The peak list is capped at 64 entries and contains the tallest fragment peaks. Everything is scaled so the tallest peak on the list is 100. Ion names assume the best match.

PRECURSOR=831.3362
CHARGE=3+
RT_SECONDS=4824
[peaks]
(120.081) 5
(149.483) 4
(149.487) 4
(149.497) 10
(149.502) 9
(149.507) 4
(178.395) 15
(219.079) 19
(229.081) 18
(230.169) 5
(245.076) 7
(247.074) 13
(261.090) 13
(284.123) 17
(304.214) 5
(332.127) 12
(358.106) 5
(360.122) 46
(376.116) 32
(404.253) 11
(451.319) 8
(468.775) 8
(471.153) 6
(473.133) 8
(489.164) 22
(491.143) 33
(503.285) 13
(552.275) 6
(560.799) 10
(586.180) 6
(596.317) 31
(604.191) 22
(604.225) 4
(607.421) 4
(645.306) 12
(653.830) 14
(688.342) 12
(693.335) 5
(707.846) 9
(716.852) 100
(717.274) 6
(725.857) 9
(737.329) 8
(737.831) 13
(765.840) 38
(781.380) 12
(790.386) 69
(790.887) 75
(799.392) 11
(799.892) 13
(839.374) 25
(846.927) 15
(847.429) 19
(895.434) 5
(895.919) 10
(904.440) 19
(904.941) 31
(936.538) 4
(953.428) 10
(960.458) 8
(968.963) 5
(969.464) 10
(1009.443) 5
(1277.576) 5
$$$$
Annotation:
- 360.12: b3
- 765.84: y11-H3PO4(2+)
- 491.14: internal DMED
- 376.12: internal DME
- 596.32: y8-H3PO4(2+)
- 839.37: y12-H3PO4(2+)
- 604.19: b5
- 489.16: b4
- 229.08: b2
- 653.83: y9-H3PO4(2+)
- 737.83: y10-H3PO4(2+) iso1
- 503.29: y6-H3PO4(2+)
- 645.31: y8(2+)
- 332.13: a3
- 404.25: y4(2+)
- 560.80: y7-H3PO4(2+)
- 895.92: y13-H3PO4(2+)
- 953.43: y14-H3PO4(2+)
- 451.32: y1
- 737.33: y10-H3PO4(2+)
- 468.78: y5(2+)
- 586.18: b5-H2O
- 717.27: b6
- 471.15: b4-H2O
- 552.28: y6(2+)
- 358.11: internal DME-H2O
- 304.21: y2(2+)
- 120.08: immonium F
- 936.54: y5
- 607.42: y2
Peptide candidates:
* (ac)-ADMEDLFGS(ph)DADS(ph)EAERK(tmtpro) (99%)
Mods: acetylation on the N-terminus, phosphorylation on S9, phosphorylation on S13 and a TMTpro tag on K18 | Elemental formula: C90[13C]7H153N23[15N]2O45P2S | Backbone bonds with an ion: 11 of 17 | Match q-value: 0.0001 | Protein match: RNA polymerase-associated protein LEO1 (LEO1, Q8WVC0) | Organism: Homo sapiens | Observed mass: 2490.987 Da | Residues the ladder does not order: A1-D2, F7-D10, A11-D12, A15-E16

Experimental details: organism=Homo sapiens. Recorded for this sample: extract: phosphopeptide enrichment (Fe-NTA). Peptides were produced with trypsin as the protease. The mass spectrometer used was Orbitrap Fusion Lumos, with HCD as the fragmentation method.